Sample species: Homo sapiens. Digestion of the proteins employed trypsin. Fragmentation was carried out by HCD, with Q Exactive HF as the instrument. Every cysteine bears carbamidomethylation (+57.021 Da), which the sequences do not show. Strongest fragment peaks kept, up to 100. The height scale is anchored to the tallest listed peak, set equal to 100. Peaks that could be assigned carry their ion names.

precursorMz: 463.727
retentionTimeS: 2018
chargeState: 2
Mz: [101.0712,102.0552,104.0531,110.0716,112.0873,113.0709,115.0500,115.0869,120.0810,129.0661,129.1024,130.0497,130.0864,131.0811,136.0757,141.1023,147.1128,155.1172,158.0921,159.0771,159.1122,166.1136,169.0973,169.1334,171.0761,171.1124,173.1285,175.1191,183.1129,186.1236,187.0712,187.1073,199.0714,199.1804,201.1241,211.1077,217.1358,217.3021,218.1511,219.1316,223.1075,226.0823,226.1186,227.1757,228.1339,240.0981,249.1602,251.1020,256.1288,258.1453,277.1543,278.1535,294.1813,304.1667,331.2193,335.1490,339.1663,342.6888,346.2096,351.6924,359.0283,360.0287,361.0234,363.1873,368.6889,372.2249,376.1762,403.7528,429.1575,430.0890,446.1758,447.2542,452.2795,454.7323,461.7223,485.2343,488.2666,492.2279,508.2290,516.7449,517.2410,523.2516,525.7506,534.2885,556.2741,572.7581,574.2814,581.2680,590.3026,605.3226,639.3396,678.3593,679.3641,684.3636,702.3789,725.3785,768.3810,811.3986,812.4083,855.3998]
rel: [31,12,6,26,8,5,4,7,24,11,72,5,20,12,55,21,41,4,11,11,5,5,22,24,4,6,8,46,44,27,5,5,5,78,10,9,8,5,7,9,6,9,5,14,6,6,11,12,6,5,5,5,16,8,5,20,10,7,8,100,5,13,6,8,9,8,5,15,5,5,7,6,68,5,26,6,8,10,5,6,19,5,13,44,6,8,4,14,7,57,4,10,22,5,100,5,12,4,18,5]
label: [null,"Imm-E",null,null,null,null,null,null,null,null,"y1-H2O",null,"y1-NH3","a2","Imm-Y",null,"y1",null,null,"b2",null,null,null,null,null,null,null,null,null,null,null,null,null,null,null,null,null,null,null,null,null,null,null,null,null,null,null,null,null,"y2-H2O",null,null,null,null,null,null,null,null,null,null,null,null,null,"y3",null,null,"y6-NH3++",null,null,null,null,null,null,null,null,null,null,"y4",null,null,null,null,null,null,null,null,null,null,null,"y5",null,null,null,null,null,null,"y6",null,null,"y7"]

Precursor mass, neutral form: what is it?
Evaluating 2 × (m/z − 1.00728) gives 925.439 Da.

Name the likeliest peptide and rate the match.
#1 ASYLESEK (confidence 0.99)